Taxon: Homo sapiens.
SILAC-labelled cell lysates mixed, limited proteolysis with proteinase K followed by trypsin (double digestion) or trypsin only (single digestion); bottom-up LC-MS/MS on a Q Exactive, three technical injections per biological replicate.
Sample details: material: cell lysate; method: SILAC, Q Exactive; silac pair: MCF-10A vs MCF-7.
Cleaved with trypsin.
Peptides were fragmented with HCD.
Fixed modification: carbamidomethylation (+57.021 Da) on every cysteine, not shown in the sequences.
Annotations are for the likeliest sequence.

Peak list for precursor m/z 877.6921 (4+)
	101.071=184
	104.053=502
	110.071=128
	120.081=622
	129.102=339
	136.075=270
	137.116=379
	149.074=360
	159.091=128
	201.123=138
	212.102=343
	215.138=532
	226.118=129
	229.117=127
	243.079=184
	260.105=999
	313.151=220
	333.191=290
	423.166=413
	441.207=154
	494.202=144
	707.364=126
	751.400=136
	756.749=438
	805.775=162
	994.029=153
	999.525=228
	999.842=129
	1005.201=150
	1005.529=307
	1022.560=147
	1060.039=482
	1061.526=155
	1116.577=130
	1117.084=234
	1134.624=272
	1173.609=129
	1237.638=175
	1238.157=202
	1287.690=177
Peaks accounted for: immonium Q (101.071), immonium M (104.053), immonium H (110.071), immonium F (120.081), y1-H2O (129.102), immonium Y (136.075), immonium W (159.091), int. VE-CO (201.123), int. PN (212.102), int. PQ (226.118), int. VE (229.117), b2-NH3 (243.079), b2 (260.105), int. PNT (313.151), y2 (333.191), b3 (423.166), int. PNTQ (441.207), b4 (494.202), y17 2+ (1060.039), y18 2+ (1116.577), y18 2+ M+1 (1117.084), y20 2+ (1237.638)
Plausible peptides: {"MQYAPNTQVEILPQGHESPIFKQFFKDWK isolated at M+1": 0.85, "anything else": 0.15}
Chemical formula: C164H240N40O44S | Monoisotopic mass: 3505.7493 Da | Cleavages seen: 7 of 28 | Species: Homo sapiens | Measured neutral mass: 3506.739 Da (M+1 peak)